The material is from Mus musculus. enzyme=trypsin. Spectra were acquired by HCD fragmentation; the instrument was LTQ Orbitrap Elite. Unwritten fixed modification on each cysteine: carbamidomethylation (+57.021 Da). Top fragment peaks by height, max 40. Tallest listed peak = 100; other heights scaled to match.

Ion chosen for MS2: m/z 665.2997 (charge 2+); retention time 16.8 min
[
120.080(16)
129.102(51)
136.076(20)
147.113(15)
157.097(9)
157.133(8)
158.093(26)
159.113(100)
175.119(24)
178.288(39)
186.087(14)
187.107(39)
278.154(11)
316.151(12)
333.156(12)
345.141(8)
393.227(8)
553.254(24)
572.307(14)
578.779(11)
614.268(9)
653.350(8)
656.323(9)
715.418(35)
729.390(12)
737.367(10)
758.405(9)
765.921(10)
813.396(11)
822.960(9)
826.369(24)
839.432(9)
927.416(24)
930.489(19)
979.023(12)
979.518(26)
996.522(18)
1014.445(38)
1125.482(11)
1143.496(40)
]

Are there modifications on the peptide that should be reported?
Negative.

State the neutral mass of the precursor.
1328.585 Da = 2 × (m/z − 1.00728).

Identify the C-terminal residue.
Arginine, R.

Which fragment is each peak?
y1 = 175.119, y3 = 393.227, y4 = 553.254, y6 = 826.369, y7 = 927.416, y8 = 1014.445, y9 = 1143.496, b2 = 187.107, b3 = 316.151, y1-NH3 = 158.093, y9-H2O = 1125.482, a2 = 159.113, Imm-F = 120.080

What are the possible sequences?
SVESTCLCFAR
Match probability: 99%

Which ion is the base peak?
For m/z 159.113, the assignment is a2: the first 2 residues (SV), charge 1+, minus CO.

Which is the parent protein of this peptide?
E3 ubiquitin-protein ligase TRIP12 (Trip12, G5E870), residues 624 to 634.